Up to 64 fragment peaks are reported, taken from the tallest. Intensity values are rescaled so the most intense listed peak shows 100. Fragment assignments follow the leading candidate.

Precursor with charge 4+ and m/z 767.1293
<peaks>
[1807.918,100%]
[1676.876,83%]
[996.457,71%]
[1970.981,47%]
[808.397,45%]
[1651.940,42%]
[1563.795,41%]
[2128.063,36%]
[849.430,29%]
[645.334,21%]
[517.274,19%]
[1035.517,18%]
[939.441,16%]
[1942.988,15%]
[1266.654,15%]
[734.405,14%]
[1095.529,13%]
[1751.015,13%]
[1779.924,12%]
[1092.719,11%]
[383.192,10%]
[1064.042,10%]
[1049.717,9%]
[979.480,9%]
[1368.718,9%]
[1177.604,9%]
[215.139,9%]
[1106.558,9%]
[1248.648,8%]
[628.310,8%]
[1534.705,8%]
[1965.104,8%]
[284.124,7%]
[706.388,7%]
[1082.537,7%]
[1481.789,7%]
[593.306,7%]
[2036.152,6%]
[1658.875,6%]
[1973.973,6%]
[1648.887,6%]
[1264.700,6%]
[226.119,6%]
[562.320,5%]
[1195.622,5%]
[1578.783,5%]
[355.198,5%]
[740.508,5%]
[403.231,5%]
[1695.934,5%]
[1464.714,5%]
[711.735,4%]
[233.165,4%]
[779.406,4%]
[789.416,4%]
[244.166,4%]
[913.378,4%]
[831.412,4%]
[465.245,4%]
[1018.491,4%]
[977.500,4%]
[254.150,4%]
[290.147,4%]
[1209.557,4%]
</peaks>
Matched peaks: y(2) at 290.147, y(3) at 403.231, y(4) at 517.274, y(5) at 645.334, y(6) at 808.397, y(7) at 939.441, y(8) at 996.457, y(9) at 1095.529, b(4) at 465.245, b(6) at 593.306, b(7) at 706.388, b(14) at 1563.795, b(15) at 1676.876, b(16) at 1807.918, b(17) at 1970.981, b(19)++ at 1064.042, y(5)-NH3 at 628.310, b(15)-H2O at 1658.875, a(15) at 1648.887, a(16) at 1779.924, a(17) at 1942.988, IT internal at 215.139
Proposed sequence: VLDHGAITLADRWDLMYVGMYQNIDR [99%]
Formula: C136H209N37O40S2
Monoisotopic mass: 3064.4899 Da
Bond coverage: 14 of 25

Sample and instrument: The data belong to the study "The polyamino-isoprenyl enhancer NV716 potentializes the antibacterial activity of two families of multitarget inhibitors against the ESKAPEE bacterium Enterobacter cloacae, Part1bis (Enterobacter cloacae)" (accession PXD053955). Source species: Enterobacter cloacae. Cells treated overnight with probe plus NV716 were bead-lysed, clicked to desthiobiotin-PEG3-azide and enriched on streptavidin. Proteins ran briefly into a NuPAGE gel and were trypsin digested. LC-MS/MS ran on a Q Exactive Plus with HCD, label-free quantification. The sample: strain: ATCC 23355; material: cell lysate; extract: streptavidin enrichment of click-labelled proteins. Digestion protease: trypsin. For these measurements the instrument was Q Exactive Plus. Fragment m/z values are singly charged equivalents where a charge could be assigned, and as recorded otherwise.